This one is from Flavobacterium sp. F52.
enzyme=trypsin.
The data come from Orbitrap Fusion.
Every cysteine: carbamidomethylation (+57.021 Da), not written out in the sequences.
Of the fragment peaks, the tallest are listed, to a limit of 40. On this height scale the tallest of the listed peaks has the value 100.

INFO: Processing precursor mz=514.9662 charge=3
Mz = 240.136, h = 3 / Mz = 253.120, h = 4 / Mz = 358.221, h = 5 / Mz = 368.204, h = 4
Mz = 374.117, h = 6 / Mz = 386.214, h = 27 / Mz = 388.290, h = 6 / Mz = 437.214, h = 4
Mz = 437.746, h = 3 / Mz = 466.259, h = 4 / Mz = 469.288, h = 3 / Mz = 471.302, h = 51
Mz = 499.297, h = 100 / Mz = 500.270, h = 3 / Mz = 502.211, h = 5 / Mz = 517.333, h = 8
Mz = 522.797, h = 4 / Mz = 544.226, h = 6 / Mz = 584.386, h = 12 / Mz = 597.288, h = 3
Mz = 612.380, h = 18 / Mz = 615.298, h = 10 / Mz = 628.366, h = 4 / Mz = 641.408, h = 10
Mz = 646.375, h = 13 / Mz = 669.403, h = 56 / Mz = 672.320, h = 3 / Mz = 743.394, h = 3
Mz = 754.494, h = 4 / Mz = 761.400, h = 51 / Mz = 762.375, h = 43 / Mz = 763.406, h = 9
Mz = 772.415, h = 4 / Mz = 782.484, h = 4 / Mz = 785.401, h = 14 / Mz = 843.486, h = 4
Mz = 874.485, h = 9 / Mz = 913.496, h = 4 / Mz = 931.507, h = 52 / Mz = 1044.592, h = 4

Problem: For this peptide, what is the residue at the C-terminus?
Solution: Lysine, written K.

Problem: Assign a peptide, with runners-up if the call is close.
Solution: RAASIIGIDEEKIK - 99%

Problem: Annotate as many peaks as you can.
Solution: 358.221 is a4+, 368.204 is b4-H2O+, 374.117 is int(DEE), 386.214 is b4+, 388.290 is y3+, 437.746 is y7++, 466.259 is y8++, 471.302 is a5+, 499.297 is b5+, 500.270 is int(EEKI), 502.211 is int(DEEK), 517.333 is y4+, 522.797 is y9++, 584.386 is a6+, 612.380 is b6+, 628.366 is y5-H2O+, 641.408 is a7+, 646.375 is y5+, 669.403 is b7+, 743.394 is y6-H2O+, 754.494 is a8+, 761.400 is y6+, 782.484 is b8+, 874.485 is y7+, 913.496 is y8-H2O+, 931.507 is y8+, 1044.592 is y9+